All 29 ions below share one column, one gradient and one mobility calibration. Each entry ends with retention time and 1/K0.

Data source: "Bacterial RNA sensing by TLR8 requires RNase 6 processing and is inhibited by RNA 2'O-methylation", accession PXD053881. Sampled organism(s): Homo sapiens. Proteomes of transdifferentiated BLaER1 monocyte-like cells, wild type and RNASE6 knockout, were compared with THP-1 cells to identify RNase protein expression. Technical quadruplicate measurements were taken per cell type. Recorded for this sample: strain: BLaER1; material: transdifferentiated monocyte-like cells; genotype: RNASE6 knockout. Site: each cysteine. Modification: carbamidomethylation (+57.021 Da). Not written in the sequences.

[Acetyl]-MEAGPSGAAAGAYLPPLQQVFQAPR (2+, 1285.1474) RT 91.7 min; 1/K0 = 1.324
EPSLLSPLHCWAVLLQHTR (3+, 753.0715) RT 87.4 min; 1/K0 = 0.990
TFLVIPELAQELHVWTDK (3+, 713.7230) RT 92.2 min; 1/K0 = 0.978
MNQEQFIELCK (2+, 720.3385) RT 52.6 min; 1/K0 = 0.992
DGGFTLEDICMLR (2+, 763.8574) RT 84.8 min; 1/K0 = 1.019
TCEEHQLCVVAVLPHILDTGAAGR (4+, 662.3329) RT 78.6 min; 1/K0 = 0.908
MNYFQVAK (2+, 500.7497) RT 39.3 min; 1/K0 = 0.845
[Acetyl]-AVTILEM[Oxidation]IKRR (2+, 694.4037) RT 46.4 min; 1/K0 = 1.025
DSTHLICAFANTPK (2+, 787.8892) RT 52.6 min; 1/K0 = 1.090
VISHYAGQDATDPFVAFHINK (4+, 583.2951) RT 65.1 min; 1/K0 = 0.875
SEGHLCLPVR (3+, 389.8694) RT 28.3 min; 1/K0 = 0.723
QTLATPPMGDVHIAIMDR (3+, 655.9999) RT 66.1 min; 1/K0 = 0.903
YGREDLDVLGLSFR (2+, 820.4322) RT 75.3 min; 1/K0 = 1.055
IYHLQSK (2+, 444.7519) RT 8.0 min; 1/K0 = 0.807
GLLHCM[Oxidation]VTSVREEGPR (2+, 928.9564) RT 44.8 min; 1/K0 = 1.126
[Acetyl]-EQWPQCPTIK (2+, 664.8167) RT 51.5 min; 1/K0 = 0.941
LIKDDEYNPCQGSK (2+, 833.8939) RT 18.5 min; 1/K0 = 1.057
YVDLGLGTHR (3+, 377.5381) RT 31.5 min; 1/K0 = 0.740
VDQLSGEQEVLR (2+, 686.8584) RT 37.8 min; 1/K0 = 0.978
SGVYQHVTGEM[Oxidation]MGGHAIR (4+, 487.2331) RT 23.4 min; 1/K0 = 0.826
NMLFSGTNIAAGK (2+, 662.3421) RT 55.5 min; 1/K0 = 0.947
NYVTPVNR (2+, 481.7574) RT 14.4 min; 1/K0 = 0.818
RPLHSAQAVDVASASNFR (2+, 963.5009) RT 28.4 min; 1/K0 = 1.136
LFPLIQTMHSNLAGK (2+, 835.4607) RT 70.5 min; 1/K0 = 1.138
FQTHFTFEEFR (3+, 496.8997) RT 63.8 min; 1/K0 = 0.786
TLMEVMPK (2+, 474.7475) RT 42.7 min; 1/K0 = 0.797
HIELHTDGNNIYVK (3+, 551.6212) RT 32.5 min; 1/K0 = 0.871
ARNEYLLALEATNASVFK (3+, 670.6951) RT 76.4 min; 1/K0 = 0.949
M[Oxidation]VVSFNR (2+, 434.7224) RT 19.7 min; 1/K0 = 0.759